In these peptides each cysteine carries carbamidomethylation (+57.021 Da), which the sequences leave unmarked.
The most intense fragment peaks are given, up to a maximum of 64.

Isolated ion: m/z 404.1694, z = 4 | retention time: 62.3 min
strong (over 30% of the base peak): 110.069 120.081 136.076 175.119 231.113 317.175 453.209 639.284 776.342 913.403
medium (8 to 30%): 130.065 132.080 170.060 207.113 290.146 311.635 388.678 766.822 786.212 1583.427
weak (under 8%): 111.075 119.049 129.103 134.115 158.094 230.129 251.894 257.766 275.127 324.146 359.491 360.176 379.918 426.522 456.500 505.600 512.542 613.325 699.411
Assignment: QFM[Oxidation]DYHHWYDR (99%)
Modifications: oxidation on M3; Chemical formula: C74H92N20O20S; Calculated monoisotopic mass: 1612.6517 Da; Precursor error: -2.0 ppm; Share of listed intensity explained: 69%; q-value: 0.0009; From protein: Male fertility factor kl5 (kl-5, Q5LJN5); Species: Drosophila melanogaster
Fragment ions:
imm. H 110.069
imm. F 120.081
imm. Y 136.076
y1-17 158.094
y1 175.119
internal HH 275.127
y2 290.146
y4-17^2+ 311.635
internal HW 324.146
y7^3+ 359.491
y5^2+ 388.678
y3 453.209
y4 639.284
y5 776.342
y6 913.403

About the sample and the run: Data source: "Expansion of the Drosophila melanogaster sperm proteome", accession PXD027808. The origin of the sample is Drosophila melanogaster. The sample: strain: w1118; material: sperm from seminal vesicles; time: 7 days old; medium: cornmeal medium. The digestion used trypsin. Recorded on Q Exactive.